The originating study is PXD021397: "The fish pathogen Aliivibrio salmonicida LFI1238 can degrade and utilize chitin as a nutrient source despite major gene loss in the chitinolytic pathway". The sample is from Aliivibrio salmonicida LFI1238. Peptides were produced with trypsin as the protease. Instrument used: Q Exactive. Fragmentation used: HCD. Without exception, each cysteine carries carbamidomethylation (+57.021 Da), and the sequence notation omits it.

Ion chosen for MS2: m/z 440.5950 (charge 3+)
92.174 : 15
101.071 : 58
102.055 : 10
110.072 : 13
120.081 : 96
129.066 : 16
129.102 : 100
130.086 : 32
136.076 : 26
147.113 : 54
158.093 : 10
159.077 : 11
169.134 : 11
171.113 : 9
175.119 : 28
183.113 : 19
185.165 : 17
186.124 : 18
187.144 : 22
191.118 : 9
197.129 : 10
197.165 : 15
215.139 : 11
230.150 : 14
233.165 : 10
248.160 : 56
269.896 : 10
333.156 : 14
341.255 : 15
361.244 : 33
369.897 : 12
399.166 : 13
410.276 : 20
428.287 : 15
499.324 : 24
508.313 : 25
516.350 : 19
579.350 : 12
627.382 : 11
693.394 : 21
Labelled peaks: y1 +K = 147.113, y2 +T = 248.160, y3 +L = 361.244, y4 +F = 508.313, y5 +A = 579.350, y6 +N = 693.394, b3 +KVI = 341.255, b4 +S = 428.287, b5 +A = 499.324, b6 +Q = 627.382, y1-H2O = 129.102, y1-NH3 = 130.086, y2-H2O = 230.150, b4-H2O = 410.276, internal SA = 159.077, internal LT-CO = 187.144, internal LT-H2O = 197.129, internal LT = 215.139, internal NAF = 333.156, imm(Q) = 101.071, imm(F) = 120.081
Candidate: KVISAQNAFLTK [secure]
Elemental formula: C60H102N16O17
Calculated monoisotopic mass: 1318.7609 Da
Precursor mass error: +1.7 ppm
Backbone bonds with an ion: 9 of 11
Observed mass: 1318.763 Da
Stretches of unproven order: K1-I3